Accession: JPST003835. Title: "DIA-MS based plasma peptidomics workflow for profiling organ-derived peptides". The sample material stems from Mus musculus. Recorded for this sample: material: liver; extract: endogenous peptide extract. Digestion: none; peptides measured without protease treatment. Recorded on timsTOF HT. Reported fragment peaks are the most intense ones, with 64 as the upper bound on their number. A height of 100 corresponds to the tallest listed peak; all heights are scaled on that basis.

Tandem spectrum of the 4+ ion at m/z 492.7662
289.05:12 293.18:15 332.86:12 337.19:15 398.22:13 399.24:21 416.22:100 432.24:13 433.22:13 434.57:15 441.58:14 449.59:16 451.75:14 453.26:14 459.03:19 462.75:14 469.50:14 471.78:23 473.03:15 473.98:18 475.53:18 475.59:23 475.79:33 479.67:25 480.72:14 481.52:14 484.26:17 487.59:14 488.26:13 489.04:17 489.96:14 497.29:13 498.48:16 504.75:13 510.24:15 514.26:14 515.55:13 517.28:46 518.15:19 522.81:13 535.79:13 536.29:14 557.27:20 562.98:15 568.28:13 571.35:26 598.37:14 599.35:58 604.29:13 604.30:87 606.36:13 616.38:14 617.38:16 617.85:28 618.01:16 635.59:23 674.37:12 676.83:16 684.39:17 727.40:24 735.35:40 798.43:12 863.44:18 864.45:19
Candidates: {"(ac)-SIRVTQKSYKMSTSGPR": "confident"}
Modified residues: acetylation on the N-terminus | Monoisotopic mass: 1967.0258 Da | Precursor mass error: +5.0 ppm | Protein: Keratin, type II cytoskeletal 8 (Krt8, P11679) | Protein's organism: Mus musculus | Stretches of unproven order: S1-T5, S14-R17
Assignments:
398.22 y4-H2O
416.22 y4
471.78 b8++
488.26 precursor-H2O++++
504.75 y9-H2O++
510.24 int(SYKM)
517.28 y5
557.27 y10++
599.35 b5
604.30 y6
674.37 b11-NH3++
676.83 y12-NH3++
727.40 b6
735.35 y7
863.44 y8
864.45 y8 M+1